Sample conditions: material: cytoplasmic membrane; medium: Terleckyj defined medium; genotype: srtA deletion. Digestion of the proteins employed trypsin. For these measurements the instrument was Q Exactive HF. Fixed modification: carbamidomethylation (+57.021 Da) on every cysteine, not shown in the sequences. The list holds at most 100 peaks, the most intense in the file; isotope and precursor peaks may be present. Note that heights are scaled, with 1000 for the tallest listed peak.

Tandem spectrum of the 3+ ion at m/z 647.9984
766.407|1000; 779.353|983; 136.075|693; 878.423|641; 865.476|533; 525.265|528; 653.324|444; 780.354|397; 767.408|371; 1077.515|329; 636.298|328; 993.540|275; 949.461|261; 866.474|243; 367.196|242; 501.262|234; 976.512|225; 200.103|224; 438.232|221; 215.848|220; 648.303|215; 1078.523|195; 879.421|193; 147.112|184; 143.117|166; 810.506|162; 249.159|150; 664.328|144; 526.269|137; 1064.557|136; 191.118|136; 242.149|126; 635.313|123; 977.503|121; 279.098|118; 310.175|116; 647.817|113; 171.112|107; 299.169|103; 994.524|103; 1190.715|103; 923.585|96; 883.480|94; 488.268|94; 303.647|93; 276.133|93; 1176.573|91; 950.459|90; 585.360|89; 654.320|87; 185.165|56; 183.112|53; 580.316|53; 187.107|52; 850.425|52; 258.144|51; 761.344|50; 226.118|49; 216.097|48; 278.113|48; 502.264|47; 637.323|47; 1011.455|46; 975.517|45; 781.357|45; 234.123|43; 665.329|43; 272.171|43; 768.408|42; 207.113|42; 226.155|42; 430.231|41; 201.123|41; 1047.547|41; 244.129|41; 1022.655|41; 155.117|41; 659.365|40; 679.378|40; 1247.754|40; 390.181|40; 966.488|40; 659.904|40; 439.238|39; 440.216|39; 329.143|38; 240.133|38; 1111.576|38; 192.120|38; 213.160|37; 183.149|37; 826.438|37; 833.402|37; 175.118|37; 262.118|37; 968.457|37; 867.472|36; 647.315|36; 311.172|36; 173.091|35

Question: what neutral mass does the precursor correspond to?
Multiplying (m/z − 1.00728) by 3 gives a neutral mass of 1940.973 Da.

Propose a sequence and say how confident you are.
KETAAYDVAQVLQSAGYK
Match confidence: 90%

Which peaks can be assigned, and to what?
136.075: imm(Y) | 143.117: int VA-CO | 147.112: y1 | 171.112: int VA | 173.091: int TA | 185.165: int VL-CO | 200.103: int AQ | 213.160: int VL | 216.097: int QS | 226.118: int TAA-H2O | 240.133: b2-H2O | 242.149: int LQ | 244.129: int TAA | 258.144: b2 | 279.098: int YD | 299.169: int VAQ | 310.175: y2 | 367.196: y3 | 390.181: b7++ | 430.231: b4 | 438.232: y4 | 439.238: y4 M+1 | 488.268: y9-H2O++ | 501.262: b5 | 502.264: b5 M+1 | 525.265: y5 | 526.269: y5 M+1 | 635.313: y6-H2O | 636.298: y6-NH3 | 653.324: y6 | 664.328: b6 | 665.329: b6 M+1 | 761.344: b7-H2O | 766.407: y7 | 767.408: y7 M+1 | 768.408: y7 M+2 | 779.353: b7 | 780.354: b7 M+1 | 781.357: b7 M+2 | 850.425: a8 | 865.476: y8 | 866.474: y8 M+1 | 867.472: y8 M+2 | 878.423: b8 | 879.421: b8 M+1 | 949.461: b9 | 950.459: b9 M+1 | 975.517: y9-H2O | 976.512: y9-NH3 | 993.540: y9 | 1047.547: y10-NH3 | 1077.515: b10 | 1078.523: b10 M+1